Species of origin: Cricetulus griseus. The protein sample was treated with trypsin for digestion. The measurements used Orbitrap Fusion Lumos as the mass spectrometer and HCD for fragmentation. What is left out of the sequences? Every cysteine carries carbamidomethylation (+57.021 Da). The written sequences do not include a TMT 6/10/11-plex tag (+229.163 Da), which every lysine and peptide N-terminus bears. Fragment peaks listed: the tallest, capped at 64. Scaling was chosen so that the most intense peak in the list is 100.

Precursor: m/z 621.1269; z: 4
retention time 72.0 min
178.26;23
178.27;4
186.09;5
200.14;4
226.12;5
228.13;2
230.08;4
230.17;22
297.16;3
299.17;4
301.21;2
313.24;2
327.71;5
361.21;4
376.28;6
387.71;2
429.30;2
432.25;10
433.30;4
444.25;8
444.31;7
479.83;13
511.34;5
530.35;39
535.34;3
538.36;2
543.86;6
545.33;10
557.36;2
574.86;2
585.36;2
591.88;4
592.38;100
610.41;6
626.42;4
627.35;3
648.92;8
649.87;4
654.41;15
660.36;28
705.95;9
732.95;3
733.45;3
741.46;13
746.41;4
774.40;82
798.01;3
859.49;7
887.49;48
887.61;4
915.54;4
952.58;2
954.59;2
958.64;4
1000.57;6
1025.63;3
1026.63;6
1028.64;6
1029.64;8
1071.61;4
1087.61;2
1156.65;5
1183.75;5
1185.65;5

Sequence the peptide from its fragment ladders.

In neutral form, the 4+ precursor at m/z 621.1269 has a mass of 2480.478 Da.

We read the y series from the C-terminus, starting from water plus a proton (19.018):
y1 376.28: +357.26 = K(+229.16)
y2 433.30: +57.02 = G
y3 530.35: +97.05 = P
y4 887.61: +357.26 = K(+229.16)
y5 958.64: +71.03 = A
y7 1183.75: +225.11 = a gap that could be P + Q
Going from the last y ion to the whole peptide (MH+): 1297.74 = unidentified residues

b series (read from the N-terminus; start 1.007, a proton):
b1 361.21: +360.20 = M with the terminal +229.16
b2 432.25: +71.04 = A
b3 545.33: +113.08 = L/I
b4 660.36: +115.03 = D
b5 774.40: +114.04 = N
b6 887.49: +113.09 = L/I
b7 1000.57: +113.08 = L/I
b8 1071.61: +71.04 = A
b9 1185.65: +114.04 = N

b 1185.65 plus y 1183.75 differs from the neutral mass plus two protons by 113.09 = L/I

Partial sequence: MALDNLLANL(225.11 Da)AKPGK. Read L as L or I.

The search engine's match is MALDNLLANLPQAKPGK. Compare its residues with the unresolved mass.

225.11: PQ, 225.111 by calculation
Its calculated mass is 2480.476 Da, and the precursor gives 2480.478.

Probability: 99%
Annotated peaks: 592.38 -> y7^2, 774.40 -> b5, 887.49 -> b6, 530.35 -> y3, 660.36 -> b4, 230.17 -> tag ion, 654.41 -> internal PQAK, 741.46 -> y10^2, 479.83 -> y5^2, 432.25 -> b2, 545.33 -> b3, 705.95 -> y9^2, 648.92 -> y8^2, 859.49 -> a6, 444.31 -> y4^2, 1000.57 -> b7, 376.28 -> y1, 543.86 -> y6^2, 226.12 -> internal PQ, 1185.65 -> b9, 186.09 -> internal AN, 1183.75 -> y7, 361.21 -> b1, 1071.61 -> b8, 958.64 -> y5, 299.17 -> internal LAN, 200.14 -> internal NL-CO, 746.41 -> a5, 887.61 -> y4, 433.30 -> y2, 230.08 -> internal DN, 733.45 -> y10-NH3^2+i, 297.16 -> internal PQA, 1025.63 -> y15^2, 732.95 -> y10-NH3^2, 798.01 -> y11^2, 535.34 -> y6-NH3^2, 429.30 -> internal AK, 228.13 -> internal NL, 557.36 -> internal QAK